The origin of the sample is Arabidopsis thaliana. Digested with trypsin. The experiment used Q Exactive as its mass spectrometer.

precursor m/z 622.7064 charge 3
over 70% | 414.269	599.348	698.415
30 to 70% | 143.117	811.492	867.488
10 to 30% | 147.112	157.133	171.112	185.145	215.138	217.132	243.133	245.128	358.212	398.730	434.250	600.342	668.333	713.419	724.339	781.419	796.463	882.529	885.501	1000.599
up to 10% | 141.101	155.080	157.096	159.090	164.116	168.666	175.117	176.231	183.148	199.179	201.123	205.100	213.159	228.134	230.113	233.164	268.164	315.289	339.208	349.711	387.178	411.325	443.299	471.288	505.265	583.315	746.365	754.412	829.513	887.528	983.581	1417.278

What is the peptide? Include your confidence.
GIPFLIELTAIVGQPGLK
Assignment confidence: 0.99

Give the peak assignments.
- 599.35: y6
- 414.27: y4
- 698.42: y7
- 811.49: y8
- 143.12: a2
- 243.13: int IE
- 215.14: int LT
- 245.13: int PF
- 713.42: int PFLIEL
- 358.21: int IPF
- 217.13: int PF-CO
- 882.53: y9
- 147.11: y1
- 171.11: b2
- 983.58: y10
- 349.71: y7(2+)
- 268.16: b3
- 213.16: int IV
- 157.10: int VG
- 155.08: int PG

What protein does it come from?
Beta-adaptin-like protein C (BETAC-AD, O81742), residues 852 to 869; number of other genes with the same peptide: 1.

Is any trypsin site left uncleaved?
None present.